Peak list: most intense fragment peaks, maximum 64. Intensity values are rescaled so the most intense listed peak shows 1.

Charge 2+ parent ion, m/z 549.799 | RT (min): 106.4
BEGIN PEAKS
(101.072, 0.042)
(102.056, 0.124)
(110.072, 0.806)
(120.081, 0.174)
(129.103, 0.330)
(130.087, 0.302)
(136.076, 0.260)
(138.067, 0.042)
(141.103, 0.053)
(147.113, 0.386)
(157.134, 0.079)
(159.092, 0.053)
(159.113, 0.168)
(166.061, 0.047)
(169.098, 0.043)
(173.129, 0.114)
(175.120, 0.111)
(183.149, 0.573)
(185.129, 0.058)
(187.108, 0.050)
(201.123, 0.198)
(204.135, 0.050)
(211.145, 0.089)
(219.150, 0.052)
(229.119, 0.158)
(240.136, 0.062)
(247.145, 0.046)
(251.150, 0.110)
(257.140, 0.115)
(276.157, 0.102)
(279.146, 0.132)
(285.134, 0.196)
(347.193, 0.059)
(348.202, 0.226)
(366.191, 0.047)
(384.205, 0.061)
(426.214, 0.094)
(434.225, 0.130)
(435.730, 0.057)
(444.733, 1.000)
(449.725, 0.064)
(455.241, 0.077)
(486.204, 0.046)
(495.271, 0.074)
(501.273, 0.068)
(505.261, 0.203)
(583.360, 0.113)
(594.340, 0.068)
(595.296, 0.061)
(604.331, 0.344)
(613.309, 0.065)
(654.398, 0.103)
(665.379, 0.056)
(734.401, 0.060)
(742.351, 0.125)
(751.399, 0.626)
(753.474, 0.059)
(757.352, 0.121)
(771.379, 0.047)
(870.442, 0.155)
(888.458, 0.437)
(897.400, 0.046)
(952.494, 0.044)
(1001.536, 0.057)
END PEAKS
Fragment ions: 147.113 = y1, 276.157 = y2, 347.193 = y3, 434.225 = y4, 505.261 = y5, 604.331 = y6, 751.399 = y7, 888.458 = y8, 444.733 = y8++, 1001.536 = y9, 501.273 = y9++, 211.145 = b2, 348.202 = b3, 495.271 = b4, 594.340 = b5, 665.379 = b6, 952.494 = b9, 129.103 = y1-H2O, 130.087 = y1-NH3, 870.442 = y8-H2O, 435.730 = y8-H2O++, 734.401 = b7-H2O, 183.149 = a2, 219.150 = int. FV-CO, 247.145 = int. FV, 251.150 = int. IH, 257.140 = int. HF-CO, 285.134 = int. HF, 384.205 = int. HFV, 455.241 = int. HFVA, 102.056 = immonium E, 110.072 = immonium H, 120.081 = immonium F
Best hit: PIHFVASAEK - 0.99
PTMs: none; Theoretical neutral mass: 1097.5869 Da; Share of listed intensity explained: 73%; Bond coverage: 9 of 9; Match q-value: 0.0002; Neutral mass: 1097.583 Da; Specificity: one end was not made by the enzyme; Order not shown by the fragments: none

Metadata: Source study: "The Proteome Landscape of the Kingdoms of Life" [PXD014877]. Recorded for this sample: organism: Gallus gallus; fraction: high-pH fraction 7. Digestion: trypsin. Tandem mass spectra were obtained on Q Exactive by means of HCD fragmentation.